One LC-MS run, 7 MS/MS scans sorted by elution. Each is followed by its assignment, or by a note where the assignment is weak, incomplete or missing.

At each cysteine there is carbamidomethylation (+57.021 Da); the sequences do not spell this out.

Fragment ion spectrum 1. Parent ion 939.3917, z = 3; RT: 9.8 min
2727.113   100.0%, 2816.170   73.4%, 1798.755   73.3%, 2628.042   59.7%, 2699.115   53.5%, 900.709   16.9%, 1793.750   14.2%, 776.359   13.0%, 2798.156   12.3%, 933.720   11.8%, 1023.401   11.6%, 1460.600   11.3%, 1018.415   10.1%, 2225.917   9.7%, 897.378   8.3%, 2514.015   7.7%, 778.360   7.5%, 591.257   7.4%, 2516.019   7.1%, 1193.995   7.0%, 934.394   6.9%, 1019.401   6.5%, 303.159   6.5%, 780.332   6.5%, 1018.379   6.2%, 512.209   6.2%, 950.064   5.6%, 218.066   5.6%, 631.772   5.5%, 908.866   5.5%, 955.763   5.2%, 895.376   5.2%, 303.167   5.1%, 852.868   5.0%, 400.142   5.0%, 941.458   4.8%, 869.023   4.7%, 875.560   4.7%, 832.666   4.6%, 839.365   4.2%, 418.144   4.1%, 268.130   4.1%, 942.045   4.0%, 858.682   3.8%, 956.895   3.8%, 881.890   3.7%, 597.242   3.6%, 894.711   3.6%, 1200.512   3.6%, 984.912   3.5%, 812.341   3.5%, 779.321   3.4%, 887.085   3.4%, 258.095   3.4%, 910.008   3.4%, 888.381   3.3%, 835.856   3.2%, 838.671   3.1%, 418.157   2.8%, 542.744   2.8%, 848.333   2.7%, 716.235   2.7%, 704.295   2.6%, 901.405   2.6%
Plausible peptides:
1. [+42.0106]-M[+15.9949]QDNQTELETTAAANDTSCSCPSAR - 40%
2. DGAPCFSCQGGNYFPGIMHACWRK - 15%
Annotation (best match): 1798.755 is y17; 1018.415 is b8; 933.720 is precursor-NH3 3+

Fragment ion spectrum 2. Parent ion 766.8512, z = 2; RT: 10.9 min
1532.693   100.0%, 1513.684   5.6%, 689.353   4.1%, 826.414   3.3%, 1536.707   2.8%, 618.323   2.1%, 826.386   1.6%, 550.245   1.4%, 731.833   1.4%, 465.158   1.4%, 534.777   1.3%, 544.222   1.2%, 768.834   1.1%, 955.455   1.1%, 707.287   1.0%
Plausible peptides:
1. AYDDLEHAEAATAR - 90%
Annotation: 618.323 is y6; 689.353 is y7 +A; 826.414 is y8 +H; 955.455 is y9 +E; 534.777 is y10 2+ +L; 465.158 is b4; 707.287 is b6 +LE; 1532.693 is precursor

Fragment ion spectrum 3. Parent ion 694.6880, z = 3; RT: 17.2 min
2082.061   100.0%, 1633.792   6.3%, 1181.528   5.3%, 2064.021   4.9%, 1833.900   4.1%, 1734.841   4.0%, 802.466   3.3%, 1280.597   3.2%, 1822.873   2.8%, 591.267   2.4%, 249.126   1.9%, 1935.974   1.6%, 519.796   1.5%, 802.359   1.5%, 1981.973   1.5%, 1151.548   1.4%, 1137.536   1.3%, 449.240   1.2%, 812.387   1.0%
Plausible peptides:
1. TWNREDLEHVTLEQALK - 90%
Annotation: 802.466 is y7; 519.796 is y9 2+ +HV; 802.359 is b6; 1181.528 is b9 +LEH; 591.267 is b9 2+; 1280.597 is b10 +V; 812.387 is b13 2+ +TLE; 1822.873 is b15 +QA; 1935.974 is b16 +L; 2082.061 is precursor
Probable co-eluting peptide: TFVTPLVEEKEEGMAM[+15.9949]VR (3+, m/z 694.68): 449.240 is b4; 1633.792 is y14; 1734.841 is y15; 1833.900 is y16

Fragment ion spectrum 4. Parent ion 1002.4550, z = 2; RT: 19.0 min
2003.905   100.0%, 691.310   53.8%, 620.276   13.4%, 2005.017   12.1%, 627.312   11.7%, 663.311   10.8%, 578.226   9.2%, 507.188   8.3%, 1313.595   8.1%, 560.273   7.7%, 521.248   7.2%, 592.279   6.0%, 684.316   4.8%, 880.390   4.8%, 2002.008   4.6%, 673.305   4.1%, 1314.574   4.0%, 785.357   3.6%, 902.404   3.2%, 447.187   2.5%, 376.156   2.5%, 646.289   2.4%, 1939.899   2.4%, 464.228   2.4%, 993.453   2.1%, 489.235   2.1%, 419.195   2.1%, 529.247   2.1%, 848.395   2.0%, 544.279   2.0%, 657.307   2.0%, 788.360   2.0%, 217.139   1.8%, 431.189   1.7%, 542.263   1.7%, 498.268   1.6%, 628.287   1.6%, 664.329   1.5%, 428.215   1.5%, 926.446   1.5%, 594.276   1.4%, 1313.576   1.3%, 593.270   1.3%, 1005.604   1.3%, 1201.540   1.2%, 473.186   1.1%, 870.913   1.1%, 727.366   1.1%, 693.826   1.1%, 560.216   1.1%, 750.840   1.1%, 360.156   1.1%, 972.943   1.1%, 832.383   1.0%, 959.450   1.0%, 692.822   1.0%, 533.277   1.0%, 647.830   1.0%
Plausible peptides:
1. LMDM[+15.9949]LAPGGSMVTYGAMSR - 98%
Annotation: 464.228 is y4; 521.248 is y5 +G; 684.316 is y6 +Y; 785.357 is y7 +T; 1313.595 is y13; 657.307 is y13 2+; 692.822 is y14 2+ +A; 880.390 is y17 2+ +DM[+15.9949]L; 360.156 is b3 +LMD; 507.188 is b4 +M[+15.9949]; 620.276 is b5 +L; 691.310 is b6 +A; 788.360 is b7 +P; 902.404 is b9 +GG; 848.395 is y17-CH4SO 2+; 627.312 is b6-CH4SO; 673.305 is b6-H2O; 1201.540 is b12-H2O; 217.139 is a2; 592.279 is a5; 993.453 is precursor-H2O 2+; 2003.905 is precursor; 419.195 is int(SMVT); 447.187 is int(DM[+15.9949]LA)

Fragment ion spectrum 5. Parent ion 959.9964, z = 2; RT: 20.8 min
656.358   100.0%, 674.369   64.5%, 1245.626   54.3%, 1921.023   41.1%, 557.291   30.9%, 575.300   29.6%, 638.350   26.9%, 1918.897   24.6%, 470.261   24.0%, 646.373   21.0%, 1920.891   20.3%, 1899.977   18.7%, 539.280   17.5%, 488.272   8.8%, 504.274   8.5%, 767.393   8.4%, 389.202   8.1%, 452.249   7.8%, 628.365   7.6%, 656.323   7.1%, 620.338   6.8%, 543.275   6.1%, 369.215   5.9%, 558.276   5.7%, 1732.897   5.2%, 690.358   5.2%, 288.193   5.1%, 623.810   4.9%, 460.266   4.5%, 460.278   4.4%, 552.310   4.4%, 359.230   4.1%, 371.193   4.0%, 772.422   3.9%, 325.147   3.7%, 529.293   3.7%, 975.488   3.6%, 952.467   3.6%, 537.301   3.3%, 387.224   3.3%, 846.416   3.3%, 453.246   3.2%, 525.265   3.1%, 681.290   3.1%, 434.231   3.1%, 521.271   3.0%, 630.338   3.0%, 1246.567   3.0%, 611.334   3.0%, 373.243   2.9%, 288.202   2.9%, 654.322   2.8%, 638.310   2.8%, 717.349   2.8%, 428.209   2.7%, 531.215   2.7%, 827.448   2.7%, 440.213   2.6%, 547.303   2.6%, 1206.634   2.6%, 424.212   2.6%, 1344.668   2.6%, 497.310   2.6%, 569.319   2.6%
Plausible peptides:
1. VSSLTSVPSSGNLWTDIR - 90%
Annotation: 288.202 is y2 +IR; 504.274 is y4 +TD; 690.358 is y5 +W; 1245.626 is y11; 1344.668 is y12 +V; 1732.897 is y16; 387.224 is b4; 488.272 is b5 +T; 575.300 is b6 +S; 674.369 is b7 +V; 369.215 is b4-H2O; 470.261 is b5-H2O; 557.291 is b6-H2O; 656.358 is b7-H2O; 359.230 is a4; 460.278 is a5; 547.303 is a6; 646.373 is a7; 371.193 is int(SVPS); 389.202 is int(SSLT)

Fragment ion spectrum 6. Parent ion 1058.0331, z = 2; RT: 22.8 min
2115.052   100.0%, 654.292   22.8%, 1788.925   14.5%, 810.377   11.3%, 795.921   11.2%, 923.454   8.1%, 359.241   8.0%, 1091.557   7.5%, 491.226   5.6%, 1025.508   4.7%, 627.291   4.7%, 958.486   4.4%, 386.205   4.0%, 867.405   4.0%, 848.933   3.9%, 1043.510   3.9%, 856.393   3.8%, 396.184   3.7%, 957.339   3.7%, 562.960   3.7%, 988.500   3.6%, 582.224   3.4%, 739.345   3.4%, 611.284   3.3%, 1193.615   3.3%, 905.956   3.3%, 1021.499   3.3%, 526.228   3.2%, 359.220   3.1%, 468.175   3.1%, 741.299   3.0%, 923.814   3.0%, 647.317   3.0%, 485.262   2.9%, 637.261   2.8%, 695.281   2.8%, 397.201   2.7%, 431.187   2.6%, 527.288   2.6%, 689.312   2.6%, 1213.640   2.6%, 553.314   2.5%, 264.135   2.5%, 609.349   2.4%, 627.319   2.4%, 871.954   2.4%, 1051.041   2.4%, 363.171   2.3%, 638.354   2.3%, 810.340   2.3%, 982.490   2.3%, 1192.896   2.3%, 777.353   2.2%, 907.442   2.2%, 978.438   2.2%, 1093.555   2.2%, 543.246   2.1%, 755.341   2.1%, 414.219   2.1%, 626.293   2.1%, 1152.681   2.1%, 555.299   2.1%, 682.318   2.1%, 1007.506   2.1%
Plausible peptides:
1. YYAQQGVITPEMEFVAIR - 90%
Annotation: 359.241 is y3 +AIR; 1091.557 is y9; 1788.925 is y16; 526.228 is b4; 654.292 is b5 +Q; 810.377 is b7 +GV; 923.454 is b8 +I; 637.261 is b5-NH3; 626.293 is a5; 2115.052 is precursor; 491.226 is int(YAQQ)

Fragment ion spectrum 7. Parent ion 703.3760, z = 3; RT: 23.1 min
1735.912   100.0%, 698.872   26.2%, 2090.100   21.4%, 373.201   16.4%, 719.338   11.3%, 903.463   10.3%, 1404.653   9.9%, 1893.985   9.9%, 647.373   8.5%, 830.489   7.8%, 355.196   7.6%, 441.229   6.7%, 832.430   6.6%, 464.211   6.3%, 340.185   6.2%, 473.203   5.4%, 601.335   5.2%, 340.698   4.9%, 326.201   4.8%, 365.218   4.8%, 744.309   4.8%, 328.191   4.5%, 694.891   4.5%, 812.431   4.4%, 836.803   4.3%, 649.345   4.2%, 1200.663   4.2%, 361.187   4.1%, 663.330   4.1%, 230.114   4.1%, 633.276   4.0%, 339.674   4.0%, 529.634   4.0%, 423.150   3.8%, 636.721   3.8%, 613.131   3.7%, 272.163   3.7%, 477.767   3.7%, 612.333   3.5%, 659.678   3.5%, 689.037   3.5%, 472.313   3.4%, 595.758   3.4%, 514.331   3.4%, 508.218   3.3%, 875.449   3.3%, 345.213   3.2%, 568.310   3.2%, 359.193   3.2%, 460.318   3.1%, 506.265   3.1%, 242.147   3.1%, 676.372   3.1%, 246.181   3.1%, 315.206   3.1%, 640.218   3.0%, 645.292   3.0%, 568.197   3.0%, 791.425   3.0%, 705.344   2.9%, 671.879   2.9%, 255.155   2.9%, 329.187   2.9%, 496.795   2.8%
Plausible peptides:
1. LTGTPELPPLWALGYHQSK - 90%
Annotation: 719.338 is y6; 832.430 is y7 +L; 903.463 is y8 +A; 698.872 is y12 2+; 1735.912 is y15 +PEL; 1893.985 is y17 +GT; 272.163 is b3 +LTG; 645.292 is y5-NH3; 355.196 is b4-H2O; 791.425 is b8-H2O; 340.185 is int(PEL); 647.373 is int(PELPPL)

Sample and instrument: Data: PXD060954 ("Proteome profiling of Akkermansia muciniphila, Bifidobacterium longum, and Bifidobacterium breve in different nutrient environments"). Sample from Akkermansia muciniphila ATCC BAA-835. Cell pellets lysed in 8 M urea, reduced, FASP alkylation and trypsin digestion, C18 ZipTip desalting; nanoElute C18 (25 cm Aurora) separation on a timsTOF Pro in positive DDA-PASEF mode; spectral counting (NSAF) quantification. Experimental condition: strain: ATCC BAA-835; treatment: monoculture; medium: BHI base medium; material: cell pellet; time: 24 h. Proteins were cut into peptides with trypsin. Spectrometer: timsTOF Pro.